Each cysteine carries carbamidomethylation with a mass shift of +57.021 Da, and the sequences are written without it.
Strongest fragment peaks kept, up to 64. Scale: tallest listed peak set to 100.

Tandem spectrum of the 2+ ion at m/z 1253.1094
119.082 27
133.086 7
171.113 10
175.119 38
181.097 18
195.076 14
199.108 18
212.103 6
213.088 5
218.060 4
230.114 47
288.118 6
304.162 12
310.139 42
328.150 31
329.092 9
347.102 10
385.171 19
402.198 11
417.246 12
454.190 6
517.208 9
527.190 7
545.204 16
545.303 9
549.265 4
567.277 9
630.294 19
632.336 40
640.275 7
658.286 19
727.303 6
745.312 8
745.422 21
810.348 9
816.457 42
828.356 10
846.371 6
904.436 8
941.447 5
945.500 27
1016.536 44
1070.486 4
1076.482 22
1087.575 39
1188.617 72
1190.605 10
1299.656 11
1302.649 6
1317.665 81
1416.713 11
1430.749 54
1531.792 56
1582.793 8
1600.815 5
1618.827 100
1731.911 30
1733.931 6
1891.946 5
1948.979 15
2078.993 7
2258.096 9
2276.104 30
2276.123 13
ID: TQPTEGCLSTLETAAEALSQLER
Certainty: 0.99
Modified residues: only the fixed ones
Molecular formula: C103H173N29O41S
Monoisotopic mass: 2504.2064 Da
Precursor mass error: -0.9 ppm
Cleavages seen: 19 of 22
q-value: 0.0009
Observed mass: 2504.204 Da
Residues whose order the peaks leave open: T1-Q2, P3-E5
Assignments: 175.119 [y1], 304.162 [y2], 417.246 [y3], 545.303 [y4], 632.336 [y5], 745.422 [y6], 816.457 [y7], 945.500 [y8], 1016.536 [y9], 1087.575 [y10], 1188.617 [y11], 1317.665 [y12], 1430.749 [y13], 1531.792 [y14], 1618.827 [y15], 1731.911 [y16], 1891.946 [y17], 1948.979 [y18], 2276.104 [y21], 230.114 [b2], 1299.656 [y12-H2O], 1600.815 [y15-H2O], 2258.096 [y21-H2O], 212.103 [b2-H2O], 213.088 [b2-NH3], 310.139 [b3-NH3], 171.113 [internal PT-CO], 181.097 [internal PT-H2O], 199.108 [internal PT], 218.060 [internal GC], 288.118 [internal TEG], 328.150 [internal PTE], 329.092 [internal EGC-H2O], 347.102 [internal EGC], 385.171 [internal PTEG], 545.204 [internal PTEGC], 658.286 [internal PTEGCL]

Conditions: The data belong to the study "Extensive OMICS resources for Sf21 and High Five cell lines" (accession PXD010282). The study covers Spodoptera frugiperda and Trichoplusia ni. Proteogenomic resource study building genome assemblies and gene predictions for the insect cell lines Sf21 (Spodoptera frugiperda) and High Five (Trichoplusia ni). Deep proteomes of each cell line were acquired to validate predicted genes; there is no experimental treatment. Experimental condition: strain: Sf21; material: cells; extract: tryptic peptides, high pH reversed-phase prefractionated; method: MaxQuant Andromeda peak list, HCD FTMS. Proteins were cut into peptides with trypsin. Peaks come from MaxQuant's processed lists, in which most multiply charged fragments are given as 1+.